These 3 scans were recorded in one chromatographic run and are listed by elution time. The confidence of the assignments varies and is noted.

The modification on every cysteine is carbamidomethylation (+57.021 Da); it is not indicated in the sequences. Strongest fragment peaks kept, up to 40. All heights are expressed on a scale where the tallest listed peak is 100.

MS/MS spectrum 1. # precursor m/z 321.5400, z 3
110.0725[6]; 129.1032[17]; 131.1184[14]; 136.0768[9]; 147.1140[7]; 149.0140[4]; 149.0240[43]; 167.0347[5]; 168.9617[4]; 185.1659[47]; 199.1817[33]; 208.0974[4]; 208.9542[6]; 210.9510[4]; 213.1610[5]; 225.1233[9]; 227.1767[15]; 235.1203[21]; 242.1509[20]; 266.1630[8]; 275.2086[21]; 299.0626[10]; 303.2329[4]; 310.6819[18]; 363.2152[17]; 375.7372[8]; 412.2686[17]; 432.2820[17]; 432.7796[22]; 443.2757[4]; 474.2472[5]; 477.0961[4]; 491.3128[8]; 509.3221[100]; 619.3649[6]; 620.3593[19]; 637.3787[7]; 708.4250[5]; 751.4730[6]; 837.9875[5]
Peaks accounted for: 110.0725 = H immonium | 129.1032 = y1-18 | 147.1140 = y1 | 185.1659 = a2 | 199.1817 = LL-28 internal | 213.1610 = b2 | 227.1767 = LL internal | 235.1203 = PH internal | 242.1509 = LQ internal | 266.1630 = HK internal | 275.2086 = y2 | 310.6819 = y5-17^2 | 363.2152 = PHK internal | 375.7372 = y6^2 | 412.2686 = y3 | 432.2820 = y7^2 | 491.3128 = y4-18 | 509.3221 = y4 | 620.3593 = y5-17 | 637.3787 = y5
Peptide: VLLQPHKK, probability 0.90
Mass error: -9.4 ppm
Protein match: V-type proton ATPase subunit C 2 (ATP6V1C2, Q8NEY4)
Taxon: Homo sapiens

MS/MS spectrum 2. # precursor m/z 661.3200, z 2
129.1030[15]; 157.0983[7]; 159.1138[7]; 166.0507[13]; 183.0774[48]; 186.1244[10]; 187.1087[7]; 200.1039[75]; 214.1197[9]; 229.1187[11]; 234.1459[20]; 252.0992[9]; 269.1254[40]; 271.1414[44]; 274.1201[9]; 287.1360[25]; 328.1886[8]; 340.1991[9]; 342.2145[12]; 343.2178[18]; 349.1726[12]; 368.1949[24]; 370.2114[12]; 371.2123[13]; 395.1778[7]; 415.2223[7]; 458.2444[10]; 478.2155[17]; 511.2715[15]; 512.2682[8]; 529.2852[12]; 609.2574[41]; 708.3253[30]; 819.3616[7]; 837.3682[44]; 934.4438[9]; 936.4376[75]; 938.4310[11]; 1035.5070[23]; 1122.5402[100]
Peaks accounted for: 129.1030 = y1-18 | 159.1138 = SV-28 internal | 183.0774 = b2-17 | 187.1087 = SV internal | 200.1039 = b2 | 229.1187 = VE internal | 234.1459 = y2 | 269.1254 = b3-18 | 287.1360 = b3 | 328.1886 = VVE internal | 349.1726 = y3 | 368.1949 = b4-18 | 415.2223 = SVVE internal | 478.2155 = y4 | 609.2574 = y5 | 708.3253 = y6 | 819.3616 = y7-18 | 837.3682 = y7 | 936.4376 = y8 | 1035.5070 = y9 | 1122.5402 = y10
Peptide: AQSVVEVMEDSK, probability 0.99
Mass error: +1.8 ppm
Protein match: V-type proton ATPase subunit C 2 (ATP6V1C2, Q8NEY4)
Taxon: Homo sapiens

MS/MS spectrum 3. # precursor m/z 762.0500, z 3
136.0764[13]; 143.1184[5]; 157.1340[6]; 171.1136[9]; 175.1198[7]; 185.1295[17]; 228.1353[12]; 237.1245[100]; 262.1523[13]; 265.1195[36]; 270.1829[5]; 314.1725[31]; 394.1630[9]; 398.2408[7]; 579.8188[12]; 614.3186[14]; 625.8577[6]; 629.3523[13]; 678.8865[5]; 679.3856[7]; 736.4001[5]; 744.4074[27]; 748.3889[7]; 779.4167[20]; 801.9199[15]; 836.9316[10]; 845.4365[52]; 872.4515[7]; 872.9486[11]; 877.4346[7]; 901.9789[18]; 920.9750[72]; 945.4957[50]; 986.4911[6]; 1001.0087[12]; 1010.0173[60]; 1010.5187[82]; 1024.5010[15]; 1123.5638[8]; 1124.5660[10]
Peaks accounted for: 136.0764 = Y immonium | 237.1245 = a2 | 265.1195 = b2 | 394.1630 = b3 | 679.3856 = y12^2 | 736.4001 = y13-17^2 | 836.9316 = y15-18^2 | 1010.5187 = y18^2
Peptide: TYESLSDMVVPRSTKLITED, probability 0.60; alternatively none of these, probability 0.40

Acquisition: Material from Homo sapiens was analysed. Fragmentation was carried out by HCD.